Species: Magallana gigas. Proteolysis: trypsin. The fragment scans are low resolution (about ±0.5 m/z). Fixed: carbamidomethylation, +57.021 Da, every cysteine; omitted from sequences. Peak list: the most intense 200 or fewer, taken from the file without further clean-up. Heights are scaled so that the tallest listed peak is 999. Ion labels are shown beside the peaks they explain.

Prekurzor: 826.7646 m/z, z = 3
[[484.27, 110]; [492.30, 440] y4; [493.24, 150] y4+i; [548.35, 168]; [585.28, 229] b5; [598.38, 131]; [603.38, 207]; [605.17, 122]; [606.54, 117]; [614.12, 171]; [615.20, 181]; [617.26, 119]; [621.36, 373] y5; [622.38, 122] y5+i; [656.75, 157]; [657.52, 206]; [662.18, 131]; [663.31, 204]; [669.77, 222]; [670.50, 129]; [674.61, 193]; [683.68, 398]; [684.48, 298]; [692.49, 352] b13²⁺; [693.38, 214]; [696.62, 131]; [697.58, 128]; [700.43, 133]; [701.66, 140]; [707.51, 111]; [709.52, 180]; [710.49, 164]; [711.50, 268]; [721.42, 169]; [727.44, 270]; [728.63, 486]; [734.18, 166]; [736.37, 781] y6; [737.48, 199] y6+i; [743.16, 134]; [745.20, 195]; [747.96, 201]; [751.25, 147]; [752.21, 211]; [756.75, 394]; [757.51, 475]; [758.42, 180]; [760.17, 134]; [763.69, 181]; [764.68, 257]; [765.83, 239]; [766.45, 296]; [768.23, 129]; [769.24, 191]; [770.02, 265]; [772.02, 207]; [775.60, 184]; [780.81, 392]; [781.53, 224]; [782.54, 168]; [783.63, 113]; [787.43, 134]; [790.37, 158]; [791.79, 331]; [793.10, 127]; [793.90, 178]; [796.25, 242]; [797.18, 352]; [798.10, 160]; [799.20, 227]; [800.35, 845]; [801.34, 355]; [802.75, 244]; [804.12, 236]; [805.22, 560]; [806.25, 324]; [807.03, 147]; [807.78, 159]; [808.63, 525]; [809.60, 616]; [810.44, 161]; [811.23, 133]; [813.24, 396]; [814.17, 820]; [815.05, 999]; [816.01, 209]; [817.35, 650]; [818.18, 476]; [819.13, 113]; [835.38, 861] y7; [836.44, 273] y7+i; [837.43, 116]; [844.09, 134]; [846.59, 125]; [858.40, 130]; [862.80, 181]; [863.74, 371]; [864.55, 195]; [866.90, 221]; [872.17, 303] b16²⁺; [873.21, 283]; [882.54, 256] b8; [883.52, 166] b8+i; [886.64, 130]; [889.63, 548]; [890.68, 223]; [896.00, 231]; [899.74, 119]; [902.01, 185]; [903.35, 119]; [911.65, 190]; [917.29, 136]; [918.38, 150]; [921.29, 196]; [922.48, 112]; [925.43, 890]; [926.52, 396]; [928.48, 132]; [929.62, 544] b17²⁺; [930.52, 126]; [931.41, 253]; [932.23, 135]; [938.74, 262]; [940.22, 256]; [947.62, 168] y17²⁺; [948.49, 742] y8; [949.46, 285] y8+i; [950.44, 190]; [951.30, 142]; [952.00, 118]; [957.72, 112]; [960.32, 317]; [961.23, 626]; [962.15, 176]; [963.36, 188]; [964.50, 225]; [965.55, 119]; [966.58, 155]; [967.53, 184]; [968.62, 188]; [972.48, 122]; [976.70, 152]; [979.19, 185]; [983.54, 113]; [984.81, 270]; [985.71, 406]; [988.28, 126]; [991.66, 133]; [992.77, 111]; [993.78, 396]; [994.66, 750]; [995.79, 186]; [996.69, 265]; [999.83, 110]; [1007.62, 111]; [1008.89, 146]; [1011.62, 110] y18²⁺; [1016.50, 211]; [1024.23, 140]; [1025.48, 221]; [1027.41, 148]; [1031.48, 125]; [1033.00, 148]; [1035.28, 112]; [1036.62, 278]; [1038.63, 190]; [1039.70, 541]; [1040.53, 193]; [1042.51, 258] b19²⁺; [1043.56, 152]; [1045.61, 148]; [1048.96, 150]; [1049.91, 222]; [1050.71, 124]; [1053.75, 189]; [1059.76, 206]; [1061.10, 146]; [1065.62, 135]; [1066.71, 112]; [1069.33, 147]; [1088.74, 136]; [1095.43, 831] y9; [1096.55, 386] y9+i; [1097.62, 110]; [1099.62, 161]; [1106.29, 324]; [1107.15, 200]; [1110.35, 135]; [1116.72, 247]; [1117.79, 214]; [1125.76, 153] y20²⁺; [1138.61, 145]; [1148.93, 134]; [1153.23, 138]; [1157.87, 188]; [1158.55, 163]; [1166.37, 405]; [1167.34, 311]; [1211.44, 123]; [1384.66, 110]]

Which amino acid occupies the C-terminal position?
K, lysine.

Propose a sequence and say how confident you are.
- IDLDKPTVNTNTAFIVDEPFTK (confident, 99%)

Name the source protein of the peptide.
Uncharacterized protein (CGI_10001863, K1PLP3), residues 260 to 281.

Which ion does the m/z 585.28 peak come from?
mz=585.28; ion=b5; description=the first 5 residues (IDLDK), charge 1+

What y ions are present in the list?
y4, y5, y6, y7, y8, y9, y17, y18 and y20.